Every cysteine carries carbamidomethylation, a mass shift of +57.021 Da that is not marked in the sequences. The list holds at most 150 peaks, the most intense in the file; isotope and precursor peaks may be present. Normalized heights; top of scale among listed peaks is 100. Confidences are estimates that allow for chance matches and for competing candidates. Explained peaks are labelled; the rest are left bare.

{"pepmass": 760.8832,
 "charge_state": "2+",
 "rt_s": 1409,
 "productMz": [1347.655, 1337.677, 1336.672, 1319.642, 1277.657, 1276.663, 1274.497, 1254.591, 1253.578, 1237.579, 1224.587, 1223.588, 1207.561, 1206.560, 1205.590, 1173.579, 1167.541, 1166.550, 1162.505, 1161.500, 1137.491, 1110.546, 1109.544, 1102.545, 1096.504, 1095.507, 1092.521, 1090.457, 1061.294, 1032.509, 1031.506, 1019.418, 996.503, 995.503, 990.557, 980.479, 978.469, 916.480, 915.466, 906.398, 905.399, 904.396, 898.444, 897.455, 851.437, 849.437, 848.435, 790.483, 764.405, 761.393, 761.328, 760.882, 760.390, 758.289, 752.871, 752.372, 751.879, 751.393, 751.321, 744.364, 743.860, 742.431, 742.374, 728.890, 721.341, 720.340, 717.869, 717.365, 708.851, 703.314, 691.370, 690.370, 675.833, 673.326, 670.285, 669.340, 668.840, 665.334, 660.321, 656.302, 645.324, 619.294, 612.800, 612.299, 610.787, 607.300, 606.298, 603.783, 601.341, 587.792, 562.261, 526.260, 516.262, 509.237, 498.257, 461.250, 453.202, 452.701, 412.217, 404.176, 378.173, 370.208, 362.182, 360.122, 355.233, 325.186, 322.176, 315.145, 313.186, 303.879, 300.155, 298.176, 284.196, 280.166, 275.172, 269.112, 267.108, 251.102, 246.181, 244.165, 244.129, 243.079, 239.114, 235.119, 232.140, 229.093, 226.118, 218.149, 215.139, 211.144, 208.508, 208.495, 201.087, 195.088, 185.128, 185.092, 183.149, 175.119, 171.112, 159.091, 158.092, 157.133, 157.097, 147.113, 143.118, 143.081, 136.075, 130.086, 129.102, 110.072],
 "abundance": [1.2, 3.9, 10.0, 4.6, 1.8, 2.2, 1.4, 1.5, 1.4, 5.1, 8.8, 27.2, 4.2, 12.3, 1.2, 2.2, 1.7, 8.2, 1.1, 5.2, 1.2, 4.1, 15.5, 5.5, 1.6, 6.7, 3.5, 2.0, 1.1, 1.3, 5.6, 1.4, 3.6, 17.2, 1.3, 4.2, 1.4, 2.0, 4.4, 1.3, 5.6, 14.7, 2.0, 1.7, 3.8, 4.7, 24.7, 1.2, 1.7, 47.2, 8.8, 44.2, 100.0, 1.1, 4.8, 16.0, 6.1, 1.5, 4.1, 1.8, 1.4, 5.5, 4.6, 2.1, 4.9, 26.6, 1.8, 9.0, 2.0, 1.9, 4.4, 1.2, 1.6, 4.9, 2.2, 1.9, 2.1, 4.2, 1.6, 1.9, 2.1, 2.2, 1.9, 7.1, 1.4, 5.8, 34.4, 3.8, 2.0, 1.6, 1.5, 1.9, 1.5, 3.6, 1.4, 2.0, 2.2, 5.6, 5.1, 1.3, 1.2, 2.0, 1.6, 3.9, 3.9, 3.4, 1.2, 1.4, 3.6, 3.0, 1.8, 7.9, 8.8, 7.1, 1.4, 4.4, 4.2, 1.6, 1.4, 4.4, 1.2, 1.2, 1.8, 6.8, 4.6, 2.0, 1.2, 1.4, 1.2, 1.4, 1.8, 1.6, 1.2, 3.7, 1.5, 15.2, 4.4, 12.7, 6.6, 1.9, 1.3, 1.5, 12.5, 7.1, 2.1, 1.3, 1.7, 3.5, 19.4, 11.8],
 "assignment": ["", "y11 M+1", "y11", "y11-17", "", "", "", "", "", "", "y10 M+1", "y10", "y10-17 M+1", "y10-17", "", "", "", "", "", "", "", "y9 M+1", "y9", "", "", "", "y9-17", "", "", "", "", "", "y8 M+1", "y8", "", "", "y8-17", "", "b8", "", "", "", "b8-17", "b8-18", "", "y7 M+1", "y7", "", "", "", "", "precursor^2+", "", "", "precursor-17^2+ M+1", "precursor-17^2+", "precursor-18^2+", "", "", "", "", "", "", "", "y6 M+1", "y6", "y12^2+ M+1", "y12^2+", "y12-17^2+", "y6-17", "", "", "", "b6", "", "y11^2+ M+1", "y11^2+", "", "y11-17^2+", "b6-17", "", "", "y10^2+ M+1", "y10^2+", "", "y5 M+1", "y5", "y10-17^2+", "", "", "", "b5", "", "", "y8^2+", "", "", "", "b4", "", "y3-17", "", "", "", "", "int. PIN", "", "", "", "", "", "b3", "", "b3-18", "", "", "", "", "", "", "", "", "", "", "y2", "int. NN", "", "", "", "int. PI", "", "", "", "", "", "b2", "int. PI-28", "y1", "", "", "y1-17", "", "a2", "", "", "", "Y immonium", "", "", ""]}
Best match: SPINNFKNPNYGR - 99%
PTMs: none
Precursor error: -0.9 ppm
Matched intensity: 49%
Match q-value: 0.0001
Species: Homo sapiens

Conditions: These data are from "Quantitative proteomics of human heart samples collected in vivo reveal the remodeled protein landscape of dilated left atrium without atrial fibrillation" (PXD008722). Origin (species): Homo sapiens. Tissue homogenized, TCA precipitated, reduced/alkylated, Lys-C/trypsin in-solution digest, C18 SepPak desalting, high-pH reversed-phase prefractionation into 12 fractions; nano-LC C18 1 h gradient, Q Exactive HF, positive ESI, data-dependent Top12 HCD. Experimental condition: material: right atrium biopsy; clinical group: mitral valve regurgitation; fraction: 10. Protein cleavage by trypsin. Fragmentation mode: HCD.